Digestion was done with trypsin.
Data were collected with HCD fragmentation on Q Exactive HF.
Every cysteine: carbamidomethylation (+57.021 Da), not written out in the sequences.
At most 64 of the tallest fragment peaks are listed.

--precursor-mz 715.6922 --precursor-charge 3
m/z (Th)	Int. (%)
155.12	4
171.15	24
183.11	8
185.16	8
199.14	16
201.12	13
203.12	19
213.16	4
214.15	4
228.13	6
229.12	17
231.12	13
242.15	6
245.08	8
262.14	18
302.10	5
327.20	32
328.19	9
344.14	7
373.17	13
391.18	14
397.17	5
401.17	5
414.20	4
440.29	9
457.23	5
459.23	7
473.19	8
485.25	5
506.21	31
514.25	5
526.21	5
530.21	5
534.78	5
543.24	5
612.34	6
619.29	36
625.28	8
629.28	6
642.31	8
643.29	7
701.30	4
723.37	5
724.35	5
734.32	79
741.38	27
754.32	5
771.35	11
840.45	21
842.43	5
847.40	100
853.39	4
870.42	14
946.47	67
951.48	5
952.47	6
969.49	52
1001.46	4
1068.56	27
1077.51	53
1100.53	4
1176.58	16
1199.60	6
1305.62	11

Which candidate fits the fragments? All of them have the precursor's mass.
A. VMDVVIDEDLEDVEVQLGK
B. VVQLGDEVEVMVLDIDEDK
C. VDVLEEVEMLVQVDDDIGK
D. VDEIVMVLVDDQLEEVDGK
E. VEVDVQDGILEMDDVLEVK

Option B. Counting the matched b and y ions gives 1 for A, 20 for B, 0 for C, 3 for D and 4 for E.

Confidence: 0.99
Peak assignments:
171.15 → a2
185.16 → VL-CO internal
199.14 → b2
201.12 → EV-CO internal
203.12 → VM-CO internal
213.16 → VL internal
214.15 → QL-CO internal
228.13 → VQ internal
229.12 → EV internal
231.12 → VM internal
242.15 → QL internal
245.08 → DE internal
262.14 → y2
302.10 → GDE internal
327.20 → b3
328.19 → VEV internal
344.14 → DEV internal
373.17 → y3-H2O
391.18 → y3
401.17 → GDEV internal
414.20 → QLGD internal
440.29 → b4
457.23 → EVEV internal
459.23 → VEVM internal
473.19 → DEVE internal
506.21 → y4
612.34 → b6
619.29 → y5
723.37 → b7-H2O
724.35 → b7-NH3
734.32 → y6
741.38 → b7
840.45 → b8
847.40 → y7
853.39 → y15(2+)
946.47 → y8
951.48 → b9-H2O
952.47 → b9-NH3
969.49 → b9
1068.56 → b10
1077.51 → y9
1176.58 → y10
1199.60 → b11
1305.62 → y11